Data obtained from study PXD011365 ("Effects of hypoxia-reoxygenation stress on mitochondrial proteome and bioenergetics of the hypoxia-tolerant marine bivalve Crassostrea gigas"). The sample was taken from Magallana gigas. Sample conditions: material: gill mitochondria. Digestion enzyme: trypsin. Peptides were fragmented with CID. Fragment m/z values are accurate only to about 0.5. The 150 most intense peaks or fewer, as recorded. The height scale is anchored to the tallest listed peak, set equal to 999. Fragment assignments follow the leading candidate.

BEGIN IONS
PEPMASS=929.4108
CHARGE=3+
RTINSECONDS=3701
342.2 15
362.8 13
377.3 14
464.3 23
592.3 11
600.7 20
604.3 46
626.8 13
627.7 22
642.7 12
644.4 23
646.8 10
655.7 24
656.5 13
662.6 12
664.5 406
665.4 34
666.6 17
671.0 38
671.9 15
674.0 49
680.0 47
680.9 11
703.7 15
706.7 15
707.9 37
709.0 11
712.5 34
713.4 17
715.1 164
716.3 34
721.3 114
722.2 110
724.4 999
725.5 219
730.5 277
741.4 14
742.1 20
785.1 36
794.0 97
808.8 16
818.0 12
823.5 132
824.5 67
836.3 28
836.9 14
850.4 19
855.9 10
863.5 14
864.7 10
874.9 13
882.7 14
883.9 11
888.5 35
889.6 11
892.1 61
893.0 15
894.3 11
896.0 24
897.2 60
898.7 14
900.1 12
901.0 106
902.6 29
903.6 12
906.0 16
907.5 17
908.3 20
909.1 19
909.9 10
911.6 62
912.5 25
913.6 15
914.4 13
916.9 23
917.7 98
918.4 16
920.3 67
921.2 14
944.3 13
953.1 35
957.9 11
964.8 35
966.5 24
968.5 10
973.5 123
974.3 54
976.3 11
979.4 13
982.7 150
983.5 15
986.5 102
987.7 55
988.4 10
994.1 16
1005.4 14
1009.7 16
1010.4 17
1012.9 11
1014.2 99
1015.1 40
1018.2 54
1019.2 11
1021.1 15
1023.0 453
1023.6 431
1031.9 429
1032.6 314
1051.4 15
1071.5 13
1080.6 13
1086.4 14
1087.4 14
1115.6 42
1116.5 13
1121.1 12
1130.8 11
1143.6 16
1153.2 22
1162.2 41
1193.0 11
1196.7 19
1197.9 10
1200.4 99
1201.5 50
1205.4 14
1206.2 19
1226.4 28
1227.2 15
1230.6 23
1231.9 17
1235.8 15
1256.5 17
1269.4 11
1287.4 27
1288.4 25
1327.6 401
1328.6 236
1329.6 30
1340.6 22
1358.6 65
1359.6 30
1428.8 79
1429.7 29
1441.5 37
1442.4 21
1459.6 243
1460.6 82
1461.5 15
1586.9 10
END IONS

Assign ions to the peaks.
y4 464.3; y6 724.4; y7 823.5; y8 986.5; y9 1115.6; y10 1230.6; y11 1327.6; y11++ 664.5; y12 1428.8; y14++ 794.0; b9 1200.4; b10 1287.4; b10++ 644.4; b11 1358.6; b11++ 680.0; b12 1459.6; b12++ 730.5; b15++ 901.0; b16++ 982.7; b17++ 1031.9; b19++ 1162.2; b11-H2O 1340.6; b12-H2O++ 721.3; b17-H2O++ 1023.0; y12++ or b5 715.1; b7 or b16-H2O++ 973.5; y6 M+1 725.5; y7 M+1 824.5; y8 M+1 987.7; y9 M+1 1116.5; b9 M+1 1201.5; b10 M+1 1288.4; y11 M+1 1328.6; b11 M+1 1359.6; y12 M+1 1429.7; b12 M+1 1460.6

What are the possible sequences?
WMMEHEENLSATPDEYVPYSTTR, 99%

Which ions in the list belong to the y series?
y4, y6, y7, y8, y9, y10, y11, y12 and y14.